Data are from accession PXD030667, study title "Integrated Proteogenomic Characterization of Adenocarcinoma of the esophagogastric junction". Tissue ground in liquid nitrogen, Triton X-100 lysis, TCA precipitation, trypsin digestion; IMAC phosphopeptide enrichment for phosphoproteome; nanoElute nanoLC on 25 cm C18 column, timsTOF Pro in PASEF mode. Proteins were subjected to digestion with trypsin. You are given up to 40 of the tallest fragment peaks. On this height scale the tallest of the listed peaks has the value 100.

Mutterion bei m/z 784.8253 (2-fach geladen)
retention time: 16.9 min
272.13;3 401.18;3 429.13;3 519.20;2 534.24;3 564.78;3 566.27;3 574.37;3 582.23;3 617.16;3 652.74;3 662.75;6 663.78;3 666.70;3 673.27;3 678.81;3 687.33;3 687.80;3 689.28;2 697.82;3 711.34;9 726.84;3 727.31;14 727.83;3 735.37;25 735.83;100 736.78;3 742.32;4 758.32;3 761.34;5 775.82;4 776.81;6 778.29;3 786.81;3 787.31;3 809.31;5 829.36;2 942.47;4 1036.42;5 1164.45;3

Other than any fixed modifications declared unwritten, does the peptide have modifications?
Yes. Modification(s): phosphorylation on S6.

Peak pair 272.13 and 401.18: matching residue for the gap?
That is a gap of 129.05, so it matches glutamate (E) (residue mass 129.04).

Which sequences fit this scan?
RDEQLS(ph)PEEEEK (confidence 0.99)

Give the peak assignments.
b2+ at 272.13, b3+ at 401.18, y4+ at 534.24, b6-H3PO4+ at 711.34, prec-H3PO4++ at 735.83, y6-H2O+ at 742.32, prec-H2O++ at 775.82, b6+ at 809.31, y7-H3PO4+ at 829.36, b9+ at 1164.45

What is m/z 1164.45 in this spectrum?
What appears at m/z 1164.45 is b9+, namely the first 9 residues (RDEQLSPEE), charge 1+.